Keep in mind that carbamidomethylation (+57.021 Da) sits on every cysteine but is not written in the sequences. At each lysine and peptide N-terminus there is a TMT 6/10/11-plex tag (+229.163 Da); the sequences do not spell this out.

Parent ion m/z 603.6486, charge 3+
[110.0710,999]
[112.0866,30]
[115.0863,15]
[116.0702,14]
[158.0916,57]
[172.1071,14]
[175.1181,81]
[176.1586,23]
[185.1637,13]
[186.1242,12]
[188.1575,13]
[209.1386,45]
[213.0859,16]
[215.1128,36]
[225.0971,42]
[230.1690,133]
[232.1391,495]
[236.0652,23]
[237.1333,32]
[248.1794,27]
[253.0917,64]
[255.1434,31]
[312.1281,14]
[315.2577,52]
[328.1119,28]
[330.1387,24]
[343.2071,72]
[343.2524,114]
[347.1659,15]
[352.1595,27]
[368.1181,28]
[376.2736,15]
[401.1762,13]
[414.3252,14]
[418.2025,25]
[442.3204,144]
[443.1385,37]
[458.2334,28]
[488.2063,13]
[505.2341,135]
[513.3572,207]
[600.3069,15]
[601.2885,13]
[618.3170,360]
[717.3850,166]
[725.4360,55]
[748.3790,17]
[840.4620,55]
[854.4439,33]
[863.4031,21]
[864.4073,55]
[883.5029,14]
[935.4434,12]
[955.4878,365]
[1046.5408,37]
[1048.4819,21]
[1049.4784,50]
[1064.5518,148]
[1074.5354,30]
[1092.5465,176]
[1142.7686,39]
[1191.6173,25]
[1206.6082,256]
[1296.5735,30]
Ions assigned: 175.1181 [y1], 232.1391 [y2], 347.1659 [y3], 418.2025 [y4], 505.2341 [y5], 618.3170 [y6], 717.3850 [y7], 854.4439 [y8], 1296.5735 [y12], 343.2524 [b1], 442.3204 [b2], 513.3572 [b3], 725.4360 [b5], 840.4620 [b6], 955.4878 [b7], 1092.5465 [b8], 1191.6173 [b9], 158.0916 [y1-NH3], 215.1128 [y2-NH3], 330.1387 [y3-NH3], 401.1762 [y4-NH3], 488.2063 [y5-NH3], 600.3069 [y6-H2O], 601.2885 [y6-NH3], 1074.5354 [b8-H2O], 315.2577 [a1], 414.3252 [a2], 1064.5518 [a8], 209.1386 [internal HV-CO], 213.0859 [internal PD], 225.0971 [internal N(deam)H-CO], 237.1333 [internal HV], 253.0917 [internal N(deam)H], 328.1119 [internal PDD], 352.1595 [internal N(deam)HV], 368.1181 [internal DN(deam)H], 443.1385 [internal PDDN(deam)], 110.0710 [imm H], 112.0866 [imm R-NH3], 230.1690 [cleaved tag]
Peptide: IVAPDDN(deam)HVISADGR
Est. probability: 0.99
PTMs: deamidation on N7; Explained intensity: 84%; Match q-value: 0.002; Species: Nematostella vectensis; Precursor neutral mass: 1807.924 Da

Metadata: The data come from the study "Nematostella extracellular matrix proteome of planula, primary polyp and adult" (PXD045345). Material from Nematostella vectensis was analysed. Experimental condition: material: decellularized mesoglea (extracellular matrix). Proteins were proteolysed with trypsin. The measurements were made on Q Exactive.